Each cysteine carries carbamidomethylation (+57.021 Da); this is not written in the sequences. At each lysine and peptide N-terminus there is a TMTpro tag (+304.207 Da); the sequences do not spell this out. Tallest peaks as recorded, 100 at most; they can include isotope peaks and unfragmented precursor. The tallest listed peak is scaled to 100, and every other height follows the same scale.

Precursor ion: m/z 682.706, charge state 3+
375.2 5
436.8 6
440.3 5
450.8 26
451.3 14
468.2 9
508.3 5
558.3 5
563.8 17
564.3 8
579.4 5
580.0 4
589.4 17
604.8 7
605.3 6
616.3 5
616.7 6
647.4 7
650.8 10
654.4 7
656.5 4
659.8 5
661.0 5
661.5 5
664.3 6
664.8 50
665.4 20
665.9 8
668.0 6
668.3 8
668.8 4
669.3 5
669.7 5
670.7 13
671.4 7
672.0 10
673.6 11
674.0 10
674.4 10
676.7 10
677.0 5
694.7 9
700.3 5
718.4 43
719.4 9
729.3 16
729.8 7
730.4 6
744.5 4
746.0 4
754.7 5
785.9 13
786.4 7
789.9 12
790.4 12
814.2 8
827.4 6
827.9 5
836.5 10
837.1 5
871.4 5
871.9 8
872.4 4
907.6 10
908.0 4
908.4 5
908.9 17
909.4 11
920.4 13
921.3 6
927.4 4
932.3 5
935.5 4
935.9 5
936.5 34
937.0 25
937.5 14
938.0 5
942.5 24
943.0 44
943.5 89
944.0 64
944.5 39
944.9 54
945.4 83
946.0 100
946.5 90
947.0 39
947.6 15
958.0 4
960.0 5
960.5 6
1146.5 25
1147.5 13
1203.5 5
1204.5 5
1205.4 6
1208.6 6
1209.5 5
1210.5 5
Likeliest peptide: YKPESDELTAER (firm, 99%)
Mods: only the fixed ones
Matched intensity: 22%
Backbone bonds with an ion: 8 of 11
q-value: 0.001
Precursor neutral mass: 2045.096 Da
Peaks accounted for: y3+ = 375.2, a1+ = 440.3, b2++ = 450.8, b1+ = 468.2, b4++ = 563.8, y5+ = 589.4, b6++ = 664.8, y6+ = 718.4, y6+ isotope = 719.4, b7++ = 729.3, b8++ = 785.9, y11++ = 789.9, b9++ = 836.5, y8+ = 920.4, y8+ isotope = 921.3, b11++ = 936.5, y10+ = 1146.5, y10+ isotope = 1147.5

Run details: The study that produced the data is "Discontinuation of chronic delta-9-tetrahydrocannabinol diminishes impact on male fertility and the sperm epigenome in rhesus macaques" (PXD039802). The sample derives from Macaca mulatta. Recorded for this sample: run type: fraction series; material: seminal fluid; mixed conditions: pre-THC, moderate THC, heavy THC and post-discontinuation samples plus pooled reference. Protease for the digest: trypsin. Analysis was carried out on Orbitrap Fusion. Fragment m/z values are accurate only to about 0.5.